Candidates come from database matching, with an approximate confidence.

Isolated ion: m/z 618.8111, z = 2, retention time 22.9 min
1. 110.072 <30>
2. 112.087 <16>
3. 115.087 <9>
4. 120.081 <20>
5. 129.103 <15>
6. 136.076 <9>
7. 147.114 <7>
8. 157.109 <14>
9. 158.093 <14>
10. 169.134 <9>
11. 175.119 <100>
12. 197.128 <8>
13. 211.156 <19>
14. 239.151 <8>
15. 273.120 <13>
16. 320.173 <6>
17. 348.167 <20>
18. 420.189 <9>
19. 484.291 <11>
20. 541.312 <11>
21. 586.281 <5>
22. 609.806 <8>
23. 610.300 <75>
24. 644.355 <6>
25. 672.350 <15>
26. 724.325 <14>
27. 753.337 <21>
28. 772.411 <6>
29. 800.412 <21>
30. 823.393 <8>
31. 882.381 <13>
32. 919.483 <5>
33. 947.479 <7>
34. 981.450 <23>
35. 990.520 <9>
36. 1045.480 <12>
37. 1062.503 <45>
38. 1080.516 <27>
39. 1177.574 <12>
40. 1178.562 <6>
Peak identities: {"175.12": "y1", "753.34": "y6", "882.38": "y7", "981.45": "y8", "1080.52": "y9", "484.29": "b4", "541.31": "b5", "672.35": "b6", "800.41": "b7", "947.48": "b8", "1062.50": "b9", "157.11": "y1-H2O", "158.09": "y1-NH3", "273.12": "y2-NH3", "420.19": "y3-NH3", "239.15": "b2-NH3", "1045.48": "b9-NH3", "644.36": "a6", "772.41": "a7", "919.48": "a8", "609.81": "precursor-H2O++", "610.30": "precursor-NH3++", "112.09": "R-NH3 immonium", "120.08": "F immonium"}
Putative IDs:
  RVVEGMQFDR (0.99)
PTMs: none | Formula: C52H85N17O16S | Mass error: -0.4 ppm | Cleavages seen: 9 of 9 | Measured neutral mass: 1235.608 Da | Residues whose order the peaks leave open: none

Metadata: The digestion used trypsin. The spectra were recorded with HCD fragmentation.